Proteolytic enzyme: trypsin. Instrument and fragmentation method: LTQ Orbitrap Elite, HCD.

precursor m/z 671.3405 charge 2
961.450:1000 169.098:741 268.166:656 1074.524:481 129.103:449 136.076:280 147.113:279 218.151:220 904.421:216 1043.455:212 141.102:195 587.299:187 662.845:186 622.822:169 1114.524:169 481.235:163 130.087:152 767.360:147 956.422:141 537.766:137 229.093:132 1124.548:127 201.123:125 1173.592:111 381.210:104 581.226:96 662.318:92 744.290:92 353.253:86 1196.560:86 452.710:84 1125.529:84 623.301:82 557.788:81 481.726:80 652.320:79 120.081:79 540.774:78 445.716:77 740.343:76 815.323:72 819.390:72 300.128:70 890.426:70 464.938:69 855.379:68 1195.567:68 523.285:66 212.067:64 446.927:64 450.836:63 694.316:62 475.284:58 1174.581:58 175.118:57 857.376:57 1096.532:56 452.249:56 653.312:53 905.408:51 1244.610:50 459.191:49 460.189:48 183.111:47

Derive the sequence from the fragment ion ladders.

The neutral mass calculated from the precursor m/z 671.3405 and charge 2+ is 1340.666 Da.

y-ion ladder, read starting at the C-terminus, from H2O plus a proton (19.018):
y1 147.113: +128.095 = K
y2 218.151: +71.038 = A
y3 381.210: +163.059 = Y
y4 452.249: +71.039 = A
y5 523.285: +71.036 = A
y6 652.320: +129.035 = E
y7 767.360: +115.040 = D
y8 904.421: +137.061 = H
y9 961.450: +57.029 = G
y10 1074.524: +113.074 = L/I
y11 1173.592: +99.068 = V
y12 1244.610: +71.018 = A
From the last y ion to the intact peptide (MH+): 97.06 = P

The b ladder begins at 1.007 (a proton) and is read from the N-terminus:
b2 169.098: +168.091 = a mass that would fit A + P
b3 268.166: +99.068 = V
b(n) 819.390: +551.224 = residues not identified by this step
b(n) 890.426: +71.036 = A
b(n) 1195.567: +305.141 = residues not identified by this step
Mass difference, last b ion to MH+ minus H2O: 128.10 = K

The sequence assigned to this spectrum is PAVLGHDEAAYAK, and its computed mass is 1340.672 Da. Caveat: nothing in these steps tells L from I.

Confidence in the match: 99%
Explained peaks: 961.450 y9, 169.098 b2, 268.166 b3, 1074.524 y10, 129.103 y1-18, 136.076 imm. Y, 147.113 y1, 218.151 y2, 904.421 y8, 141.102 a2, 587.299 y11^2, 622.822 y12^2, 481.235 b10^2, 130.087 y1-17, 767.360 y7, 537.766 y10^2, 1124.548 b11, 201.123 y2-17, 1173.592 y11, 381.210 y3, 1196.560 b12+i, 452.710 y8^2, 652.320 y6, 445.716 b9^2, 819.390 b8, 890.426 b9, 1195.567 b12, 523.285 y5, 452.249 y4, 1244.610 y12